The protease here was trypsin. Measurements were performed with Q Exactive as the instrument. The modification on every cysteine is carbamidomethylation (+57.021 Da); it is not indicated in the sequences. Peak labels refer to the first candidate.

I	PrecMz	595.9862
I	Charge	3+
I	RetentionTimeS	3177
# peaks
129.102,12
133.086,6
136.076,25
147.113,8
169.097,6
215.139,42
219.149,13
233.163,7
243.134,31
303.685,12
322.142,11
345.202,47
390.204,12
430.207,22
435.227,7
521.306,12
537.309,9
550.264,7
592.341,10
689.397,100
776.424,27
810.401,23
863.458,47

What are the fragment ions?
| m/z | ion |
|---|---|
| 147.113 | y_1 +K |
| 521.306 | y_4 +FNI |
| 592.341 | y_5 +A |
| 689.397 | y_6 +P |
| 345.202 | y_6^2 |
| 776.424 | y_7 +S |
| 863.458 | y_8 +S |
| 243.134 | b_2 +LE |
| 390.204 | b_3 +F |
| 810.401 | b_7 |
| 129.102 | y_1-H2O |
| 215.139 | a_2 |
| 169.097 | int. PA |
| 322.142 | int. SYA |
| 430.207 | int. PAFN |
| 136.076 | immonium Y |

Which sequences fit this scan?
- LEFVSYALSSPAFNIK (99%)

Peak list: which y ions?
y1, y4, y5, y6, y7 and y8.